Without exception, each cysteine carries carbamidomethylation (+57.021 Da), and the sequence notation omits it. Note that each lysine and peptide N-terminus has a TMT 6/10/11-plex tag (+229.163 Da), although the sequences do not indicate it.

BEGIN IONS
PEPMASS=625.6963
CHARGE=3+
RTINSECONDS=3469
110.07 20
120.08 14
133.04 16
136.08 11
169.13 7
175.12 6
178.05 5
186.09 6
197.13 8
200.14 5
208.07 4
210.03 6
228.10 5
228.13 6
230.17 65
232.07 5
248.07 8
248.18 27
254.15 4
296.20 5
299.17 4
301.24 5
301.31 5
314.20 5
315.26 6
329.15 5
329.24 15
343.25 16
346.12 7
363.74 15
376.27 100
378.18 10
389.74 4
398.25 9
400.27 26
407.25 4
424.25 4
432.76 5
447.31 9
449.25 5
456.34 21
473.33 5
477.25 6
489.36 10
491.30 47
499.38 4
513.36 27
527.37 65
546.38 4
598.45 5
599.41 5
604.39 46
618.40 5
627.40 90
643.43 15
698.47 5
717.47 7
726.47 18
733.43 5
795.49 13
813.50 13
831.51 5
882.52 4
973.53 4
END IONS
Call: VALNVSCANLLDK (0.99)
Modified residues: only the fixed ones
Calculated monoisotopic mass: 1874.0701 Da
Protein: Copine-3 (CPNE3, O75131)
Measured neutral mass: 1874.067 Da
Labelled peaks:
376.27  y1
491.30  y2
604.39  y3
717.47  y4
831.51  y5
329.24  b1
400.27  b2
513.36  b3
627.40  b4
726.47  b5
813.50  b6
973.53  b7
407.25  y5-H2O 2+
795.49  b6-H2O
301.24  a1
599.41  a4
698.47  a5
186.09  internal-AN
200.14  internal-LN-CO
228.13  internal-LN
232.07  internal-CA
248.07  internal-SC
299.17  internal-ALN
346.12  internal-CAN
133.04  imm. C(cam)
230.17  intact tag

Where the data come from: Protein digestion was performed with trypsin.